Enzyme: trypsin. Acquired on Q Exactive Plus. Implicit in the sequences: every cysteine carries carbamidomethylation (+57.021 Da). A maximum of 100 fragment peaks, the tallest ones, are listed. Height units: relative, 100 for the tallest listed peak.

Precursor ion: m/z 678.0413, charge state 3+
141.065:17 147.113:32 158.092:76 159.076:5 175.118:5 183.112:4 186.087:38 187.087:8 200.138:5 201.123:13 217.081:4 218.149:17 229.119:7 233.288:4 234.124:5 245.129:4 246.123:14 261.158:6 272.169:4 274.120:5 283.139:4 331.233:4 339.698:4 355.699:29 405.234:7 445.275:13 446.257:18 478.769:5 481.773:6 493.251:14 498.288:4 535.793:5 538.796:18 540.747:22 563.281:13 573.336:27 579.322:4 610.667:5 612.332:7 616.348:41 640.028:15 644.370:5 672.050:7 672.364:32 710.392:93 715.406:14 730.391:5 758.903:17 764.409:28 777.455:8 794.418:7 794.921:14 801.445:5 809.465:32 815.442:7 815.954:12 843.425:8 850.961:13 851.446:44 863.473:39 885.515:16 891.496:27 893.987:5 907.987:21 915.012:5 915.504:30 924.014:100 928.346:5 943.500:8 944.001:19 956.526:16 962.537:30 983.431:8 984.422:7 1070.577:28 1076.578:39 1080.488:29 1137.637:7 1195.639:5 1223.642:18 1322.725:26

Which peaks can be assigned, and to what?
147.113: y1+ +K, 218.149: y2+ +A, 331.233: y3+ +I, 445.275: y4+ +N, 573.336: y5+ +Q, 710.392: y6+ +H, 355.699: y6++, 809.465: y7+ +V, 405.234: y7++, 956.526: y8+ +F, 478.769: y8++, 1070.577: y9+ +N, 535.793: y9++, 924.014: y16++, 616.348: y16+++, 640.028: y17+++ +A, 186.087: b2+ +NA, 283.139: b3+ +P, 764.409: b7+, 863.473: b8+ +V, 962.537: b9+ +V, 481.773: b9++, 1076.578: b10+ +N, 538.796: b10++, 1223.642: b11+ +F, 612.332: b11++, 1322.725: b12+ +V, 730.391: b13++ +H, 794.418: b14++ +Q, 851.446: b15++ +N, 907.987: b16++ +I, 943.500: b17++ +A, 200.138: y2-H2O+, 201.123: y2-NH3+, 915.012: y16-H2O++, 915.504: y16-NH3++, 158.092: a2+, 672.364: prec-NH3+++, 493.251: int(HQNI), 579.322: int(PIRPD), 794.921: b14++ M+1

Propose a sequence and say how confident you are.
NAPIRPDVVNFVHQNIAK
Est. probability: 0.99